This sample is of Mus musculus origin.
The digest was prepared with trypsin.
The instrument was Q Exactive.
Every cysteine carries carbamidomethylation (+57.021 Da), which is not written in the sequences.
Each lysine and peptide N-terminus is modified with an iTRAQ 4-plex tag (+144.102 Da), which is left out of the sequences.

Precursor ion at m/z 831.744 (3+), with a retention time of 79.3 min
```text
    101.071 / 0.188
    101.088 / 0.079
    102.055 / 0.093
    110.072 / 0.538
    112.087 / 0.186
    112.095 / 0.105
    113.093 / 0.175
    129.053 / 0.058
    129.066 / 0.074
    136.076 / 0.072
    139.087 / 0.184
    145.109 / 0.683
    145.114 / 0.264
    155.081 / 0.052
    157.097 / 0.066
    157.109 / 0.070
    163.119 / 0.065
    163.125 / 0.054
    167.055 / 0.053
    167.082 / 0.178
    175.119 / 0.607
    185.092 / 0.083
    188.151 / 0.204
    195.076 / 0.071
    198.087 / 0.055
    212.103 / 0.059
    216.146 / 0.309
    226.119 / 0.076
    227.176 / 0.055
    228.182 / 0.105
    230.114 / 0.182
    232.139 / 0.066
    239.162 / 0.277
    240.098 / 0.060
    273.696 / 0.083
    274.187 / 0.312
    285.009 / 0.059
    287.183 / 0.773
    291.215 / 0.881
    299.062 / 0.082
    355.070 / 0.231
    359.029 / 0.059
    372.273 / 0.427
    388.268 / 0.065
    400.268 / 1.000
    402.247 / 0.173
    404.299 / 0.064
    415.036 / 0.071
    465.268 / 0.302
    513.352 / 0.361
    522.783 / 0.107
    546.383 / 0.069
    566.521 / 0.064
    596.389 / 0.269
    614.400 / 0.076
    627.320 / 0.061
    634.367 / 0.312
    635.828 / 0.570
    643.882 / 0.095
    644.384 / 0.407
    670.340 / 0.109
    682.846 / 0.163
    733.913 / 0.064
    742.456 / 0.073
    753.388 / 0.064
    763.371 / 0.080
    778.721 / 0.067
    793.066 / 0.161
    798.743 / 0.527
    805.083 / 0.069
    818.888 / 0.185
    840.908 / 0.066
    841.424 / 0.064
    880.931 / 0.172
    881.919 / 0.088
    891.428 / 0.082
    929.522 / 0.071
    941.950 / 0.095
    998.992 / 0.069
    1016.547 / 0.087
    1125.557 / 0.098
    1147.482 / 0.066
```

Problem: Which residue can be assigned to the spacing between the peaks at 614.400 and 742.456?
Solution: The gap is 128.056, which matches glutamine (Q), residue mass 128.059.

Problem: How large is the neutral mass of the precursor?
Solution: In daltons, 2492.210, from (m/z − 1.00728) × 3.

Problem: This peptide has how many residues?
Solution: 19 amino acid residues.

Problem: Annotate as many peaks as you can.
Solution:
ion	m/z
y1 +K	291.215
y4 +PQQ	644.384
y6 +RE	929.522
y6²⁺	465.268
y7²⁺ +D	522.783
y9²⁺ +PE	635.828
b1 +A	216.146
b2 +A	287.183
b3 +L	400.268
b4 +L	513.352
b5 +T	614.400
b6 +Q	742.456
y1-NH3	274.187
y2-NH3	402.247
y9-NH3²⁺	627.320
y10-H3PO4²⁺	670.340
y12-H3PO4²⁺	763.371
y14-H3PO4²⁺	891.428
y15-H3PO4²⁺	941.950
b5-H2O	596.389
a1	188.151
a3	372.273
internal TQ-H2O	212.103
internal PQ	226.119
internal LL	227.176
internal TQ	230.114
imm Q	101.071
imm E	102.055
imm R-NH3	112.087
tag ion	145.109

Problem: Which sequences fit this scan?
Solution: AALLTQQADS[+79.9663]PEDREPQQK [confident, 99%]

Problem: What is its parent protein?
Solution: Zinc phosphodiesterase ELAC protein 2 (Elac2, Q80Y81), residues 788 to 806.

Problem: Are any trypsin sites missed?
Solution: The peptide has 1, after R14.